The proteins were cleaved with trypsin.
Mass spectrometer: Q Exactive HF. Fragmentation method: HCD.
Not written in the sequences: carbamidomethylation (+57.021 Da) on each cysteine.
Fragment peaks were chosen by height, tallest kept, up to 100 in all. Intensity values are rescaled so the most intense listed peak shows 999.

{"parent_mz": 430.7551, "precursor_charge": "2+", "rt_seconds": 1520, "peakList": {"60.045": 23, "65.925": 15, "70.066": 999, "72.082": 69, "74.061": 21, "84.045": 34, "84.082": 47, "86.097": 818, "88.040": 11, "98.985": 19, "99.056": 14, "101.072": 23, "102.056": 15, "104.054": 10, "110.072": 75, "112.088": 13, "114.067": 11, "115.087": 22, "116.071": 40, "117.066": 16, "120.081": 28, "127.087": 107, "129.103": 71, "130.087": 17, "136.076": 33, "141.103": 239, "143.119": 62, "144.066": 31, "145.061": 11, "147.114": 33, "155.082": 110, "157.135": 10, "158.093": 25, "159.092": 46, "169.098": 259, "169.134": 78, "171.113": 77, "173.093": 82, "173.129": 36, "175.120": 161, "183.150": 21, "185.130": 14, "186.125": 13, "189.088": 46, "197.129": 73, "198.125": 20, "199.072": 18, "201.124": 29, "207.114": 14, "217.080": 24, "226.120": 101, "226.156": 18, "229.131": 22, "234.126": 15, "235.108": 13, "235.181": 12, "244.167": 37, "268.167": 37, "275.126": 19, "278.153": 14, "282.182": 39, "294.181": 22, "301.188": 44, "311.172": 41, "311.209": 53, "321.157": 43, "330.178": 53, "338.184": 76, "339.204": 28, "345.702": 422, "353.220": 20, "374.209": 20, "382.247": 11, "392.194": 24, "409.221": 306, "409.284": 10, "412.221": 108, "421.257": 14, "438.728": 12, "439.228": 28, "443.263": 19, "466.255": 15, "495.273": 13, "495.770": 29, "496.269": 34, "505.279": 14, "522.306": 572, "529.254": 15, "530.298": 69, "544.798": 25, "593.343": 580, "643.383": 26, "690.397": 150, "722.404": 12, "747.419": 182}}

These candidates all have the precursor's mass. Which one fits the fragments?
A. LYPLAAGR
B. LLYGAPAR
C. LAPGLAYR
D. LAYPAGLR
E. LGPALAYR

The answer is E, LGPALAYR.

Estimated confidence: confident
Ions assigned: 70.066 is imm(P), 86.097 is imm(L/I), 112.088 is imm(R-NH3), 127.087 is int(GP-CO), 136.076 is imm(Y), 141.103 is int(PA-CO), 143.119 is a2, 155.082 is int(GP), 157.135 is int(AL-CO), 158.093 is y1-NH3, 169.098 is int(PA), 171.113 is b2, 175.120 is y1, 185.130 is int(AL), 207.114 is int(AY-CO), 226.120 is int(GPA), 235.108 is int(AY), 268.167 is b3, 282.182 is int(PAL), 311.209 is a4, 321.157 is y2-NH3, 338.184 is y2, 339.204 is b4, 345.702 is y6++, 353.220 is int(PALA), 374.209 is y7++, 392.194 is y3-NH3, 409.221 is y3, 505.279 is y4-NH3, 522.306 is y4, 593.343 is y5, 690.397 is y6, 747.419 is y7